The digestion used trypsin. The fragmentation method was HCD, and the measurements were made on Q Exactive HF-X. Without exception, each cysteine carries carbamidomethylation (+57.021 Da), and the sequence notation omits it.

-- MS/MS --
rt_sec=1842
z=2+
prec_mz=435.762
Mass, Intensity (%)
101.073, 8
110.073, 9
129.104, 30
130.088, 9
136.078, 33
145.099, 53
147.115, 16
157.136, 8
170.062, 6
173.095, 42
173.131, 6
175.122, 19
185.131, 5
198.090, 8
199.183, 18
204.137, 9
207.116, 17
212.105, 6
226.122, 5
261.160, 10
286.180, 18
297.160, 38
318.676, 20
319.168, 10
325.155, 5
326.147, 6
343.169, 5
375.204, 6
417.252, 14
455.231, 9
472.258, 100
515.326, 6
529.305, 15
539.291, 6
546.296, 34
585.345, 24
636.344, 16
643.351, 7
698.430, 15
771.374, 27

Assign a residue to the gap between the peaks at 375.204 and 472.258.
Observed 97.054, residue mass 97.053, matched to proline (P).

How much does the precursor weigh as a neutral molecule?
Neutral mass = 2 × (m/z − 1.00728) = 869.509 Da.

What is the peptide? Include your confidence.
TAIIPNNK - 99%

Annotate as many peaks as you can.
129.10: y1-H2O, 130.09: y1-NH3, 145.10: a2, 147.12: y1, 157.14: int AI-CO, 173.10: b2, 185.13: int AI, 212.11: int PN, 261.16: y2, 286.18: b3, 375.20: y3, 455.23: y4-NH3, 472.26: y4, 585.35: y5, 698.43: y6

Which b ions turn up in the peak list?
b2 and b3.